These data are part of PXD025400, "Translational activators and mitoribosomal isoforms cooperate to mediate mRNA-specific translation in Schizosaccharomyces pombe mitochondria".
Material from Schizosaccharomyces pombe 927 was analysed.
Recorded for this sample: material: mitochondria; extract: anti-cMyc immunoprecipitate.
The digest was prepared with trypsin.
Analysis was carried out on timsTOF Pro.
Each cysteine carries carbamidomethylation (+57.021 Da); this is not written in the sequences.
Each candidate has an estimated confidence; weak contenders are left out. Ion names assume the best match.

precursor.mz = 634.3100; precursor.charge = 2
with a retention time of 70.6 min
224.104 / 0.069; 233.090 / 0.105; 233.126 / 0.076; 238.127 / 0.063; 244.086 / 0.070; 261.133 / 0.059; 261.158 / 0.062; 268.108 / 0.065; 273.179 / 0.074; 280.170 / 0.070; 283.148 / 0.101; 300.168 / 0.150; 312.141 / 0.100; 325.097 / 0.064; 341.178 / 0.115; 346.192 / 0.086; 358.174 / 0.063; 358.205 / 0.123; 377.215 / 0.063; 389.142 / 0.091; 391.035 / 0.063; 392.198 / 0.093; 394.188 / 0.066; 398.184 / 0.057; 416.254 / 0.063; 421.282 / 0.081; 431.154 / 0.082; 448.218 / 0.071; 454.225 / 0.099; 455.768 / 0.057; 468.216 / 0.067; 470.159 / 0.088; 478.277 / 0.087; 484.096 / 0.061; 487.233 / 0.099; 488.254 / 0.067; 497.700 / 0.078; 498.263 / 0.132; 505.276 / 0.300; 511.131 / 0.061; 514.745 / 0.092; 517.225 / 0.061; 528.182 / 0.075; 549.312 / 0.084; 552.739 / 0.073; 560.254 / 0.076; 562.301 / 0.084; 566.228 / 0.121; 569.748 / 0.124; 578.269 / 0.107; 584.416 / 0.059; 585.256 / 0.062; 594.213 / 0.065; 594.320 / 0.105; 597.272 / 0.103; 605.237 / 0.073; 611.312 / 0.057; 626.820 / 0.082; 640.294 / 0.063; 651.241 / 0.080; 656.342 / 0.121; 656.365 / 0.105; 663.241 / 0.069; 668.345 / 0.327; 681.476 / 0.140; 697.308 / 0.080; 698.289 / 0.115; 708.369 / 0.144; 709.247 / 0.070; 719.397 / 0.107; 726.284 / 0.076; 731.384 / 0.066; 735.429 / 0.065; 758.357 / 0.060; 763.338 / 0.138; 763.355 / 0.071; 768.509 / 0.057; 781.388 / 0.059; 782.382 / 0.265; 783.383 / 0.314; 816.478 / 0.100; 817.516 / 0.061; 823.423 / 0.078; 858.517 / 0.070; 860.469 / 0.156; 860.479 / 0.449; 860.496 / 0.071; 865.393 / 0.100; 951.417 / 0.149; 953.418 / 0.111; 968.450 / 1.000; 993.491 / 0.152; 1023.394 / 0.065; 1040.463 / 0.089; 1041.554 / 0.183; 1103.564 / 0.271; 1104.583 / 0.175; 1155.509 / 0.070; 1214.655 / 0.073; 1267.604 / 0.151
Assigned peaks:
358.205 → y3 +NPK
505.276 → y4 +F
668.345 → y5 +Y
782.382 → y6 +N
968.450 → y8 +GE
300.168 → b2 +LW
763.338 → b6
341.178 → y3-17
488.254 → y4-17
951.417 → y8-17
468.216 → b4-18
1267.604 → prec
Candidate: LWGENYFNPK [99%]
Elemental formula: C61H82N14O16 | Calculated monoisotopic mass: 1266.6033 Da | Precursor mass error: +1.7 ppm | Intensity explained: 26% | Bonds covered: 5 of 9 | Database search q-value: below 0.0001 | Organism: Schizosaccharomyces pombe | Precursor neutral mass: 1266.605 Da